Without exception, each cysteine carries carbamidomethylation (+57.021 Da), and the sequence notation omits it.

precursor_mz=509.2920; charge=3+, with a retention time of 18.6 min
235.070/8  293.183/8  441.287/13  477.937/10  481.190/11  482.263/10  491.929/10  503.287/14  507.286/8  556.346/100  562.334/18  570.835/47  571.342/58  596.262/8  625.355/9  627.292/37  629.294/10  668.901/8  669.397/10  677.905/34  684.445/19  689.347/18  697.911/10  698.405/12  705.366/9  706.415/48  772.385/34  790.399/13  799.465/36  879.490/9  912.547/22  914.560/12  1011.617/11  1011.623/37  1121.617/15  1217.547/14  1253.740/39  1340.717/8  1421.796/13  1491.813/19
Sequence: NGTIEVLDKPSKPK [0.99]
Mods: none; Molecular formula: C67H116N18O22; Monoisotopic mass: 1524.8512 Da; Precursor error: +2.0 ppm; Matched intensity: 56%; Neutral mass: 1524.854 Da
Peak identities: [(556.346, "y5"), (684.445, "y6"), (799.465, "y7"), (912.547, "y8"), (1011.617, "y9"), (570.835, "y10²⁺"), (1253.740, "y11"), (677.905, "y12²⁺"), (706.415, "y13²⁺"), (441.287, "y4-H2O"), (668.901, "y12-H2O²⁺"), (669.397, "y12-NH3²⁺"), (697.911, "y13-NH3²⁺"), (503.287, "precursor-H2O³⁺"), (571.342, "y10²⁺ isotope")]

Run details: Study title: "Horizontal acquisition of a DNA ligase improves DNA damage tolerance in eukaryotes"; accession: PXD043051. Sample source (organism): Adineta vaga. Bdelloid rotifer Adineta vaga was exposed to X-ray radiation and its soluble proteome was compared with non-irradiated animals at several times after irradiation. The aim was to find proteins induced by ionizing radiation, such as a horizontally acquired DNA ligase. Experimental condition: material: whole animal soluble protein extract. The proteins had been digested by trypsin. Data were collected on timsTOF Pro.